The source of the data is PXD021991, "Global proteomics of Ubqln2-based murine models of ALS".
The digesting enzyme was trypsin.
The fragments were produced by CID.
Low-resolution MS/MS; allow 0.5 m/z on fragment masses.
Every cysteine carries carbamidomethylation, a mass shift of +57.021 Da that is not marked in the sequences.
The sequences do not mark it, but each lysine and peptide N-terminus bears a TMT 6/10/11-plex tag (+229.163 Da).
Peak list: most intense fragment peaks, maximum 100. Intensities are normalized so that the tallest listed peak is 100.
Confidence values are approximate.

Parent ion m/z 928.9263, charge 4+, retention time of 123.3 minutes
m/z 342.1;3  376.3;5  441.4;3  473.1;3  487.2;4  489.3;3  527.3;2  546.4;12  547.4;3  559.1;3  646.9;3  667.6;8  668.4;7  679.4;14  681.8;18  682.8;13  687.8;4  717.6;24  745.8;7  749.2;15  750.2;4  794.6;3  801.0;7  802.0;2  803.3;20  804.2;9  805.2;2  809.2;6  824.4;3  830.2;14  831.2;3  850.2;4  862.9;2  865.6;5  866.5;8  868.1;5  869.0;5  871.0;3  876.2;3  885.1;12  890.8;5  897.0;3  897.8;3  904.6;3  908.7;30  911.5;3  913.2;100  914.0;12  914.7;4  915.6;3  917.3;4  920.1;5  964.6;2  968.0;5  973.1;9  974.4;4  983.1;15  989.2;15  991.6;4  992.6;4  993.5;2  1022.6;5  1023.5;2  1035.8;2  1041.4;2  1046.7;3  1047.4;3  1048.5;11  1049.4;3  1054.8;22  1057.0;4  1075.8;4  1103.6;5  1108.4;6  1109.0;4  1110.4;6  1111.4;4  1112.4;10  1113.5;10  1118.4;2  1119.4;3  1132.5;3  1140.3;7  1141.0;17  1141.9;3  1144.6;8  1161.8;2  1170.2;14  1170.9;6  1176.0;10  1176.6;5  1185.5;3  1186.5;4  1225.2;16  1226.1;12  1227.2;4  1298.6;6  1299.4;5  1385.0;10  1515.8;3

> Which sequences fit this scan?
1) QEFDTMEDHAGDYTLLQDQEGDM[Oxidation]DHGLK (99%)

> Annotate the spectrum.
| m/z | ion |
|---|---|
| 376.3 | y1 |
| 487.2 | b2 |
| 489.3 | y2 |
| 546.4 | y3 |
| 547.4 | y3 isotope |
| 681.8 | b9(2+) |
| 717.6 | b10(2+) |
| 749.2 | b4 |
| 750.2 | b4 isotope |
| 803.3 | b12(2+) |
| 830.2 | y20(3+) |
| 850.2 | b5 |
| 885.1 | b13(2+) |
| 913.2 | y14-H2O(2+) |
| 973.1 | y15(2+) |
| 983.1 | b15-H2O(2+) or y24-H2O(3+) |
| 1048.5 | b16(2+) |
| 1054.8 | y16(2+) |
| 1110.4 | b7 |
| 1111.4 | b7 isotope |
| 1112.4 | b17(2+) or y17(2+) |
| 1141.0 | y18(2+) |
| 1170.2 | b18(2+) |
| 1176.0 | y19(2+) |
| 1225.2 | b19-H2O(2+) or b8 |
| 1298.6 | b20(2+) |
| 1385.0 | b22(2+) |

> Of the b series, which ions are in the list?
b2, b4, b5, b7, b9, b10, b12, b13, b16, b18, b20 and b22.

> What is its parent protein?
Microtubule-associated protein tau (Mapt, P10637, Mus musculus), residues 6 to 33.

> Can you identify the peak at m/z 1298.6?
For m/z 1298.6, the assignment is b20(2+): the first 20 residues (QEFDTMEDHAGDYTLLQDQE), charge 2+.